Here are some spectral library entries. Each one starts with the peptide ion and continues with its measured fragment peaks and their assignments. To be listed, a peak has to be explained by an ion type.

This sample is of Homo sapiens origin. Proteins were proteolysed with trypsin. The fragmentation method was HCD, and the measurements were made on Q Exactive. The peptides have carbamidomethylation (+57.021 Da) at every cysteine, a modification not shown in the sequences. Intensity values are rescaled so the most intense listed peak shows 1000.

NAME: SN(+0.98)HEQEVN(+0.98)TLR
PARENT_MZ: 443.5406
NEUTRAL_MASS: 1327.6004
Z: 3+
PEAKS
101.071   15 = immonium Q | 102.055   205 = immonium E | 110.072   72 = immonium H | 158.092   21 = y1-NH3
175.119   242 = y1 | 215.103   18 = int. VN(+0.98) | 253.093   20 = int. N(+0.98)H | 267.109   22 = int. HE
271.176   26 = y2-NH3 | 288.202   121 = y2 | 299.117   15 = b5 2+ | 322.113   29 = b3-H2O
340.125   99 = b3 | 355.125   60 = b6-NH3 2+ | 363.639   16 = b6 2+ | 389.251   388 = y3
395.166   18 = int. HEQ | 441.173   16 = a4 | 451.158   53 = b4-H2O | 469.167   159 = b4
486.266   122 = y4-H2O | 487.255   55 = y4-NH3 | 504.277   1000 = y4 | 524.209   52 = int. HEQE
579.218   22 = b5-H2O | 580.200   22 = b5-NH3 | 597.224   263 = b5 | 603.345   205 = y5
698.270   47 = a6 | 708.255   27 = b6-H2O | 709.238   105 = b6-NH3 | 714.375   24 = y6-H2O
726.269   370 = b6 | 732.381   20 = y6
$$$$
Estimated confidence: 98%

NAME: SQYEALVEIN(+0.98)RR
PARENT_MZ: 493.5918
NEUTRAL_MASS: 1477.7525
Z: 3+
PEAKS
102.055   168 = immonium E | 112.087   73 = immonium R-NH3 | 136.076   317 = immonium Y | 175.119   402 = y1
198.088   84 = b2-H2O | 199.072   138 = b2-NH3 | 216.098   606 = b2 | 223.627   99 = y3 2+
280.169   89 = y4 2+ | 331.220   339 = y2 | 344.692   68 = y5 2+ | 364.149   140 = int. YEA
394.225   109 = y6 2+ | 413.238   62 = int. EALV | 428.234   190 = y3-H2O | 446.244   99 = y3
450.764   134 = y7 2+ | 486.286   383 = y8 2+ | 541.320   65 = y4-H2O | 541.802   104 = y9-H2O 2+
550.808   239 = y9 2+ | 632.338   1000 = y10 2+ | 671.349   74 = y5-NH3 | 687.854   211 = y11-NH3 2+
$$$$
Estimated confidence: 98%